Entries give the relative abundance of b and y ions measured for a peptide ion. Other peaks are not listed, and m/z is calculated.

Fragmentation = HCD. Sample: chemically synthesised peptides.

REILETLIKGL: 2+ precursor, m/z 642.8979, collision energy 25
132.102	6	y1
189.123	31	y2
317.218	341	y3
371.708	19	b6++
399.235	11	b3
428.250	54	b7++
430.302	60	y4
484.792	44	b8++
512.319	16	b4
543.386	7	y5
548.840	51	b9++
577.351	257	b10++
641.362	55	b5
644.434	29	y6
742.409	65	b6
855.493	326	b7
968.578	999	b8
1096.672	37	b9

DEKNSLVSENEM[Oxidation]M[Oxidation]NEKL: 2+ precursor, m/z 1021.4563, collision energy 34
245.077	354	b2
260.197	859	y2
373.172	408	b3
389.239	208	y3
487.215	999	b4
503.282	475	y4
574.247	678	b5
650.318	466	y5
687.331	550	b6
786.399	573	b7
797.353	273	y6
827.340	93	b14++
899.422	132	y15++
926.396	113	y7
1040.439	225	y8
1169.481	122	y9
1256.513	470	y10
1355.582	268	y11

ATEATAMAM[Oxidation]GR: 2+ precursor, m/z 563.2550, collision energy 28
173.092	374	b2
175.119	81	y1
232.140	106	y2
302.135	333	b3
373.172	172	b4
377.173	65	y7++
379.176	146	y3
412.691	14	y8++
450.213	499	y4
474.219	93	b5
477.213	49	y9++
545.257	178	b6
581.253	735	y5
652.291	841	y6
676.297	16	b7
753.338	999	y7
824.375	648	y8
953.418	378	y9

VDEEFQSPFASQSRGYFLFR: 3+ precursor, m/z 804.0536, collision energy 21
175.119	6	y1
215.103	202	b2
344.145	166	b3
473.188	281	b4
479.767	6	y7++
523.283	16	y8++
587.312	22	y9++
620.256	152	b5
630.828	99	y10++
666.346	48	y11++
739.881	22	y12++
748.315	146	b6
788.407	787	y13++
802.425	9	y6
831.923	999	y14++
835.347	80	b7
895.952	732	y15++
969.487	536	y16++
1034.008	178	y17++
1098.529	123	y18++
1156.043	82	y19++

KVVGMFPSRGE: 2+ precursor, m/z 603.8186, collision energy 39
148.060	20	y1
205.082	10	y2
228.171	113	b2
273.138	17	y5++
327.239	75	b3
346.672	7	y6++
361.183	36	y3
384.261	14	b4
448.215	28	y4
515.301	15	b5
545.268	432	y5
662.369	9	b6
692.336	275	y6
823.377	126	y7
880.398	746	y8
979.467	999	y9
1078.535	278	y10

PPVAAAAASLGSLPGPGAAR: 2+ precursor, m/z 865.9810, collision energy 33
175.119	383	y1
195.113	263	b2
294.181	589	b3
365.218	698	b4
436.255	513	b5
507.293	456	b6
578.330	438	b7
625.342	999	y7
649.367	238	b8
736.399	137	b9
738.426	185	y8
817.455	199	y19++
825.458	204	y9
849.483	156	b10
882.479	594	y10
995.563	293	y11
1082.595	702	y12
1153.632	703	y13
1224.670	738	y14
1295.707	585	y15
1366.744	370	y16
1437.781	422	y17
1536.849	185	y18

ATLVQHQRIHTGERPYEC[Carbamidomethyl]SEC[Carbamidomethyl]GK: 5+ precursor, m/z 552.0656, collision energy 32
147.113	266	y1
173.092	393	b2
204.134	256	y2
364.165	355	y3
493.208	111	y4
580.240	113	y5
608.266	109	y15+++
660.300	237	y16+++
702.986	398	y17+++
736.301	108	y12++
740.270	104	y6
748.673	859	y18+++
786.825	206	y13++
791.359	999	y19+++
824.382	467	y20+++
855.354	104	y14++

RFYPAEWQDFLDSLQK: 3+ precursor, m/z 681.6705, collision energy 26
147.113	56	y1
275.171	54	y2
282.650	28	b4++
304.177	20	b2
318.169	12	b5++
352.203	3	y6++
382.690	26	b6++
388.255	27	y3
425.737	16	y7++
467.240	270	b3
475.287	126	y4
475.730	55	b7++
483.251	3	y8++
539.759	19	b8++
547.280	38	y9++
564.293	11	b4
590.314	250	y5
597.272	60	b9++
635.330	229	b5
640.320	56	y10++
670.807	37	b10++
703.398	235	y6
764.373	999	b6
788.886	22	y13++
828.378	10	b13++
850.467	217	y7
948.949	12	b15++
950.452	224	b7
965.494	545	y8
1078.510	49	b8
1093.552	118	y9
1193.537	96	b9
1279.632	29	y10
1340.606	26	b10

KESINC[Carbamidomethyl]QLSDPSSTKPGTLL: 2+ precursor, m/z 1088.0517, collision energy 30
245.186	21	y2
258.145	64	b2
345.177	52	b3
458.261	93	b4
500.308	999	y5
572.304	81	b5
628.403	155	y6
729.451	56	y7
732.334	76	b6
816.483	51	y8
838.401	12	b15++
860.393	107	b7
886.928	41	b16++
903.515	15	y9
965.962	31	b18++
973.477	188	b8
1000.567	793	y10
1022.504	86	b19++
1060.509	106	b9
1115.594	96	y11
1175.536	729	b10
1202.626	153	y12
1315.710	63	y13
1359.621	33	b12
1443.769	15	y14
1547.701	19	b14
1675.796	24	b15

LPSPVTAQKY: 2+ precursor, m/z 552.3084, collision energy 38
182.081	263	y1
211.144	762	b2
298.176	804	b3
305.663	9	y5++
310.176	976	y2
355.198	33	y6++
403.724	948	y7++
438.235	608	y3
447.240	146	y8++
494.297	77	b5
495.766	235	y9++
509.272	344	y4
595.345	41	b6
610.320	924	y5
666.382	48	b7
709.388	248	y6
794.441	40	b8
806.441	999	y7
893.473	486	y8
990.525	145	y9